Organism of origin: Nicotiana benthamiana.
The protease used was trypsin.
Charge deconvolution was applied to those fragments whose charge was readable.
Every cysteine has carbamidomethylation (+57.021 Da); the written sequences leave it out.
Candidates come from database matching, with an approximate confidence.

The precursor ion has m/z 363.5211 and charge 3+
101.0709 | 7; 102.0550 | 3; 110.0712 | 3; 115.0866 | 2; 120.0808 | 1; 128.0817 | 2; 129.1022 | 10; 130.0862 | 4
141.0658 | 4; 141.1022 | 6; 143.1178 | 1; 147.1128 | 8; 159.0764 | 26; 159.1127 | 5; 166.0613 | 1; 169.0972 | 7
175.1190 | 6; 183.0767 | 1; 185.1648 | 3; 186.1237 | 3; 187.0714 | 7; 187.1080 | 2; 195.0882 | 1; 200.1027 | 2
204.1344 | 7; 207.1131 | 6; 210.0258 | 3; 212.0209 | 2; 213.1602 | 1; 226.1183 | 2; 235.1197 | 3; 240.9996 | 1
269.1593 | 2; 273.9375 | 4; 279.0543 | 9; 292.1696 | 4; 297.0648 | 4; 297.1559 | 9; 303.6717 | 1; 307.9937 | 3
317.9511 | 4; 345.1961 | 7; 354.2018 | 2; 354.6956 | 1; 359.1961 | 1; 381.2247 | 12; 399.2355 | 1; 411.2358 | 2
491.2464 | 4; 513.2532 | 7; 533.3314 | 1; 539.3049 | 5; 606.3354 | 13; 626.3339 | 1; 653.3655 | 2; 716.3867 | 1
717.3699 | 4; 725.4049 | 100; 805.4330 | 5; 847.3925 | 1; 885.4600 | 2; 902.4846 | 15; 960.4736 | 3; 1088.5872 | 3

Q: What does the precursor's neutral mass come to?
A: Subtract 1.00728 from the m/z and multiply the result by 3: 1087.541 Da.

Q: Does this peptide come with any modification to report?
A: Nope.

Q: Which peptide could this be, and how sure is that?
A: DAPAQPQPHK
Match probability: 99%
Runners-up: none close

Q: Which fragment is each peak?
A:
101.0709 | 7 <imm(Q)>; 102.0550 | 3 <?>; 110.0712 | 3 <imm(H)>; 115.0866 | 2 <?>; 120.0808 | 1 <?>; 128.0817 | 2 <?>; 129.1022 | 10 <y1-H2O>; 130.0862 | 4 <y1-NH3>
141.0658 | 4 <?>; 141.1022 | 6 <?>; 143.1178 | 1 <?>; 147.1128 | 8 <y1>; 159.0764 | 26 <a2>; 159.1127 | 5 <?>; 166.0613 | 1 <?>; 169.0972 | 7 <?>
175.1190 | 6 <?>; 183.0767 | 1 <?>; 185.1648 | 3 <?>; 186.1237 | 3 <?>; 187.0714 | 7 <b2>; 187.1080 | 2 <?>; 195.0882 | 1 <?>; 200.1027 | 2 <?>
204.1344 | 7 <?>; 207.1131 | 6 <?>; 210.0258 | 3 <?>; 212.0209 | 2 <?>; 213.1602 | 1 <?>; 226.1183 | 2 <?>; 235.1197 | 3 <?>; 240.9996 | 1 <?>
269.1593 | 2 <?>; 273.9375 | 4 <?>; 279.0543 | 9 <?>; 292.1696 | 4 <?>; 297.0648 | 4 <?>; 297.1559 | 9 <int PAQ>; 303.6717 | 1 <y5++>; 307.9937 | 3 <?>
317.9511 | 4 <?>; 345.1961 | 7 <?>; 354.2018 | 2 <?>; 354.6956 | 1 <?>; 359.1961 | 1 <?>; 381.2247 | 12 <y3>; 399.2355 | 1 <?>; 411.2358 | 2 <?>
491.2464 | 4 <?>; 513.2532 | 7 <?>; 533.3314 | 1 <?>; 539.3049 | 5 <?>; 606.3354 | 13 <y5>; 626.3339 | 1 <?>; 653.3655 | 2 <?>; 716.3867 | 1 <?>
717.3699 | 4 <y6-NH3>; 725.4049 | 100 <?>; 805.4330 | 5 <y7>; 847.3925 | 1 <?>; 885.4600 | 2 <y8-NH3>; 902.4846 | 15 <y8>; 960.4736 | 3 <?>; 1088.5872 | 3 <?>

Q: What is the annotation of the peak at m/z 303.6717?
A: The peak at m/z 303.6717 is y5++: the last 5 residues (PQPHK), charge 2+.

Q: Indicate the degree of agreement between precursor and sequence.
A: By calculation the m/z is 363.5210, which means an error of +0.4 ppm.

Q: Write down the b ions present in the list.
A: b2.

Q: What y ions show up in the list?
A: y1, y3, y5, y7 and y8.